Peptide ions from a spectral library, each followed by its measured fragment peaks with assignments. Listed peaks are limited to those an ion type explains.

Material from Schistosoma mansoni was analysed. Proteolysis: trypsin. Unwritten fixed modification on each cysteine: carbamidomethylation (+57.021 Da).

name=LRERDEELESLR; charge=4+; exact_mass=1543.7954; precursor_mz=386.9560
idx	ProductMz	RA	annotation
1	112.087	0.04	immonium R-NH3
2	157.108	0.02	y1-H2O
3	158.092	0.18	y1-NH3
4	173.129	1.00	int. SL-CO
5	175.119	0.65	y1
6	201.123	0.19	int. SL
7	253.165	0.06	b2-NH3
8	270.192	0.01	b2
9	271.177	0.07	y2-NH3
10	288.203	0.23	y2
11	375.235	0.87	y3
12	486.267	0.39	y4-H2O
13	504.277	0.30	y4
14	521.269	0.05	b8²⁺
15	653.337	0.08	b5-NH3
16	670.361	0.19	b5
17	771.411	0.07	a6
18	782.377	0.09	b6-NH3
19	799.403	0.24	b6
20	900.452	0.32	a7
21	928.448	0.57	b7
Match probability: 99%

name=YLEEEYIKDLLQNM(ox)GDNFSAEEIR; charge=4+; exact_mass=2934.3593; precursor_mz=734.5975
idx	ProductMz	RA	annotation
1	215.139	0.04	int. LE-CO
2	229.119	0.02	int. DL
3	231.098	0.02	int. EE-CO
4	241.082	0.07	int. EE-H2O
5	242.150	0.01	int. LQ
6	243.134	0.07	int. LE
7	249.160	0.71	a2
8	259.092	0.08	int. EE
9	262.085	0.05	int. NM(ox)
10	271.176	0.03	y2-NH3
11	277.154	0.22	b2
12	288.203	0.24	y2
13	293.114	0.04	int. EY
14	320.091	0.02	int. M(ox)GD
15	330.129	0.02	int. AEE
16	342.203	0.02	int. DLL
17	357.213	0.03	int. IKD
18	370.127	0.04	int. EEE-H2O
19	372.178	0.02	int. LEE
20	388.135	0.06	int. EEE
21	399.235	0.02	y3-H2O
22	406.198	0.05	b3
23	417.161	0.02	int. SAEE
24	417.245	0.16	y3
25	422.156	0.05	int. EEY
26	434.134	0.05	int. NM(ox)GD
27	470.296	0.06	int. IKDL
28	501.222	0.02	int. LEEE
29	528.276	0.02	y4-H2O
30	535.240	0.03	b4
31	546.288	0.30	y4
32	551.198	0.04	int. EEEY
33	617.325	0.55	y5
34	646.272	0.04	b5-H2O
35	664.283	0.06	b5
36	686.347	0.05	y6-H2O
37	704.357	1.00	y6
38	827.346	0.06	b6
39	851.426	0.30	y7
40	940.427	0.03	b7
41	948.440	0.04	y8-NH3
42	965.469	0.26	y8
43	1063.468	0.02	y9-NH3
44	1080.489	0.06	y9
45	1119.509	0.01	y10-H2O
46	1120.488	0.09	y10-NH3
47	1137.515	0.21	y10
48	1183.552	0.13	b9
49	1268.640	0.01	a10
50	1296.641	0.06	b10
51	1334.593	0.02	y12-CH4SO
52	1409.714	0.02	b11
Match probability: 99%

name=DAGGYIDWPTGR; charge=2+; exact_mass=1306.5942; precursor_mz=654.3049
idx	ProductMz	RA	annotation
1	136.076	0.26	immonium Y
2	159.076	0.19	a2
3	175.119	0.05	y1
4	187.071	0.11	b2
5	193.097	0.02	int. GY-CO
6	221.092	0.01	int. GY
7	232.140	0.03	y2
8	244.093	0.07	b3
9	301.114	0.20	b4
10	333.189	0.01	y3
11	349.152	0.02	int. AGGY
12	391.197	0.01	int. GGYI
13	413.215	0.08	y4-NH3
14	430.241	0.47	y4
15	436.182	0.12	a5
16	446.169	0.01	b5-H2O
17	464.178	0.05	b5
18	598.311	0.02	y5-H2O
19	599.293	0.02	y5-NH3
20	616.319	1.00	y5
21	714.316	0.01	y6-NH3
22	731.346	0.49	y6
23	844.431	0.37	y7
24	1007.491	0.14	y8
25	1064.510	0.08	y9
26	1121.539	0.15	y10
Match probability: 99%